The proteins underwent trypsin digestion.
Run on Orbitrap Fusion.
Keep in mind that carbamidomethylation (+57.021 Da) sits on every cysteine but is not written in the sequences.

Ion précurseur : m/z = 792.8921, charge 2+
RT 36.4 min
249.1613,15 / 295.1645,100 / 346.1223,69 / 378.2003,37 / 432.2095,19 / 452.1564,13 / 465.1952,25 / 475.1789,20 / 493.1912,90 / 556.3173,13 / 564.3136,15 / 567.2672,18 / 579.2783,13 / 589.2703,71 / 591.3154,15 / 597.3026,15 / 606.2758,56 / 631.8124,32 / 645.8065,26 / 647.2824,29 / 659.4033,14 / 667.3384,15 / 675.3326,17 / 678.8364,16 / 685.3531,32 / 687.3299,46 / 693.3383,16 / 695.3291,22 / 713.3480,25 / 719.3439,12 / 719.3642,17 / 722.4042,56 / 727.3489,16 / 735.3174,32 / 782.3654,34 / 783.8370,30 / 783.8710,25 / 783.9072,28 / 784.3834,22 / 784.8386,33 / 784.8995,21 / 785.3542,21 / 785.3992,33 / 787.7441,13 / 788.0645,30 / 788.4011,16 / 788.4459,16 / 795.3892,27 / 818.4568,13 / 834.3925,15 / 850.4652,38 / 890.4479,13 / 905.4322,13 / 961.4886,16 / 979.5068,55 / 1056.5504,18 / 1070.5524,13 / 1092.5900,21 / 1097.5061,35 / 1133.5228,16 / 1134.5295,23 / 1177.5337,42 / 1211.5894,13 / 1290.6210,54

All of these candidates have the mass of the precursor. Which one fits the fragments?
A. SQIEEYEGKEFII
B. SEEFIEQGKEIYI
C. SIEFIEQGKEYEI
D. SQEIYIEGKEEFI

Choose B, SEEFIEQGKEIYI.

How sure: confident
Fragment matches: y2 at 295.1645 | b3 at 346.1223 | a4 at 465.1952 | b4-H2O at 475.1789 | b4 at 493.1912 | b10++ at 589.2703 | b5 at 606.2758 | b11++ at 645.8065 | y6 at 722.4042 | b12++ at 727.3489 | b6 at 735.3174 | p-NH3++ at 784.3834 | y7 at 850.4652 | y8-H2O at 961.4886 | y8 at 979.5068 | y9 at 1092.5900 | b10 at 1177.5337 | b11 at 1290.6210